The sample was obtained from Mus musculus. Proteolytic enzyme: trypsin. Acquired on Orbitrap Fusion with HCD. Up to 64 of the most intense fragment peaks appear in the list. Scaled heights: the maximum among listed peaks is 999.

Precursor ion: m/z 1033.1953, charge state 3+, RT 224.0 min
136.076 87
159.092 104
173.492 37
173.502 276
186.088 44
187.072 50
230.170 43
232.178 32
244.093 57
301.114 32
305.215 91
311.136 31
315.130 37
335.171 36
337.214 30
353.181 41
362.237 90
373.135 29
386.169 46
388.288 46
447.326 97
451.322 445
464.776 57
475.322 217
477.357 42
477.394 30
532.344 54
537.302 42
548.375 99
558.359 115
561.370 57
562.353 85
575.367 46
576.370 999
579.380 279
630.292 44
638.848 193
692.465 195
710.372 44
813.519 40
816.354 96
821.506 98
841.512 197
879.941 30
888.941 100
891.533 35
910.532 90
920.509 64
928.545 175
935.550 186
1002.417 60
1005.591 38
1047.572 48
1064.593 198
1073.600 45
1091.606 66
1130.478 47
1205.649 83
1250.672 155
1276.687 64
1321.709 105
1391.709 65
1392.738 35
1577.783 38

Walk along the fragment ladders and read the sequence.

The precursor at m/z 1033.1953 with charge 3+ has a neutral mass of 3096.564 Da.

From a start of water plus a proton (19.018), the y ions read from the C-terminal end:
y1 451.322: +432.304 = K(+304.21)
y2 579.380: +128.058 = Q
y3 692.465: +113.085 = L/I
y4 821.506: +129.041 = E
y5 935.550: +114.044 = N
y6 1064.593: +129.043 = E
y7 1250.672: +186.079 = W
y8 1321.709: +71.037 = A
y9 1392.738: +71.029 = A
Beyond the last y ion, up to the whole peptide (MH+): 1704.83 = a stretch that the mass alone does not identify

b fragments, read from the N-terminus, starting with one proton (1.007):
b1 362.237: +361.230 = G with the terminal +304.21
b2 475.322: +113.085 = L/I
b3 576.370: +101.048 = T
b ion 841.512: +265.142 = a stretch that the mass alone does not identify
b ion 928.545: +87.033 = S
b ion 1091.606: +163.061 = Y
b ion 1205.649: +114.043 = N
b ion 1276.687: +71.038 = A
b ion 1391.709: +115.022 = D
b ion 1577.783: +186.074 = a gap that may be W, or A + D, or E + G (this step gives no order)

Given the precursor mass, the b ion at 1577.783 and the y ion at 1392.738 break bonds that are 128.06 apart: Q

Reading, N- to C-terminus: [TMTpro]-GLT{265.142}SYNAD{186.074}QAAWENELQK[TMTpro] (unresolved stretches are given as masses). Read L as L or I.

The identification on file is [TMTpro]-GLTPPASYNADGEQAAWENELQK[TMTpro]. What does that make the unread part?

265.142 Da is PPA, whose residues add up to 265.143.
186.074 Da is GE, whose residues add up to 186.064.
The whole peptide comes to 3096.565 Da, against 3096.564 measured.

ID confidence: 99%
Identified fragments:
mz,ion
136.076,Imm-Y
159.092,Imm-W
186.088,internal NA
187.072,internal AD
244.093,internal EN
301.114,internal NAD
305.215,tag ion
315.130,internal GEQ
353.181,internal PPAS
362.237,b1
373.135,internal ENE
386.169,internal GEQA
447.326,a2
451.322,y1
475.322,b2
548.375,a3
558.359,b3-H2O
561.370,y2-H2O
562.353,y2-NH3
576.370,b3
579.380,y2
630.292,internal PPASYN
692.465,y3
813.519,a6
821.506,y4
841.512,b6
910.532,b7-H2O
928.545,b7
935.550,y5
1047.572,y6-NH3
1064.593,y6
1073.600,b8-H2O
1091.606,b8
1205.649,b9
1250.672,y7
1276.687,b10
1321.709,y8
1391.709,b11
1392.738,y9
1577.783,b13